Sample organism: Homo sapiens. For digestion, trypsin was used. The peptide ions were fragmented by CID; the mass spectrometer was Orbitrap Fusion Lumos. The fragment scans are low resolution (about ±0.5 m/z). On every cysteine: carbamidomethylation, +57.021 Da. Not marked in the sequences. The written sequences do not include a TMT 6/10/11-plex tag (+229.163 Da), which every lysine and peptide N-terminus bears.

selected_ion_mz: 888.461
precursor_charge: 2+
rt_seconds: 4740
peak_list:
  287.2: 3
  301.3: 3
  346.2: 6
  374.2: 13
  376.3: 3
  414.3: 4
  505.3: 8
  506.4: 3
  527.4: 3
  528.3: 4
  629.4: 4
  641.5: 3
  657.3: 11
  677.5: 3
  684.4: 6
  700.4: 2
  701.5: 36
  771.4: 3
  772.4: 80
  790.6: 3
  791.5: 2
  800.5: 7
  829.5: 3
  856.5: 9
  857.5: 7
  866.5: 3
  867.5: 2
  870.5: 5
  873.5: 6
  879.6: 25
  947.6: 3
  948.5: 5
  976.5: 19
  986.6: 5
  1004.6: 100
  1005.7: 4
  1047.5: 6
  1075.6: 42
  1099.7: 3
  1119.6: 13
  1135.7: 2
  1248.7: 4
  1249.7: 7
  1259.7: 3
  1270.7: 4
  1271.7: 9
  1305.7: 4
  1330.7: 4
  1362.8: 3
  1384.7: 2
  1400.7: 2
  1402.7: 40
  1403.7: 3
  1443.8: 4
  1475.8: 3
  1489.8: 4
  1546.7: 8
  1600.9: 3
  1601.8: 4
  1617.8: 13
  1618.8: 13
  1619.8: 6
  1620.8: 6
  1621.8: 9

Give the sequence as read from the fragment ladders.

Charge 2+ and m/z 888.461 put the neutral mass of the precursor at 1774.907 Da.

y ladder from the C-terminus, baseline water + proton = 19.018:
y ion 701.5: +682.5 = a stretch that the mass alone does not identify
y ion 800.5: +99.0 = V
y ion 947.6: +147.1 = F
y ion 1004.6: +57.0 = G
y ion 1119.6: +115.0 = D
y ion 1248.7: +129.1 = E
y ion 1305.7: +57.0 = G
y ion 1402.7: +97.0 = P
y ion 1489.8: +87.1 = S
Gap between the last y ion and the whole peptide (MH+): 286.1 = G with the terminal +229.16

b ladder (N-terminus first), start = proton (1.007):
b1 287.2: +286.2 = G with the terminal +229.16
b2 374.2: +87.0 = S
b4 528.3: +154.1 = a gap that could be G + P
b5 657.3: +129.0 = E
b6 772.4: +115.1 = D
b7 829.5: +57.1 = G
b8 976.5: +147.0 = F
b9 1075.6: +99.1 = V
b11 1259.7: +184.1 = a gap that could be A + L/I, or P + S
b12 1330.7: +71.0 = A
b13 1443.8: +113.1 = L/I
b15 1601.8: +158.0 = a gap that could be A + S, or G + T
Beyond the last b ion, up to the whole peptide (MH+, less water): 156.1 = R

Reading, N- to C-terminus: GSPGEDGFV[184.1]AL[158.0]R (unresolved stretches are given as masses). L stands for leucine or isoleucine, which have the same mass.

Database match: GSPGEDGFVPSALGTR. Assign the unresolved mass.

PS accounts for the 184.1 gap (calc. 184.085).
GT accounts for the 158.0 gap (calc. 158.069).
The whole peptide comes to 1774.905 Da, against 1774.907 measured.

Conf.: secure
Matched peaks: b1 at 287.2; a2 at 346.2; b2 at 374.2; b4 at 528.3; a5 at 629.4; b5 at 657.3; y7-NH3 at 684.4; y7 at 701.5; b6 at 772.4; y8 at 800.5; b7 at 829.5; prec-H2O++ at 879.6; y9 at 947.6; a8 at 948.5; b8 at 976.5; y10-H2O at 986.6; y10 at 1004.6; y10 isotope at 1005.7; a9 at 1047.5; b9 at 1075.6; y11 at 1119.6; y12 at 1248.7; b11 at 1259.7; y13 at 1305.7; b12 at 1330.7; y14-H2O at 1384.7; y14 at 1402.7; y14 isotope at 1403.7; b13 at 1443.8; y15 at 1489.8; b15 at 1601.8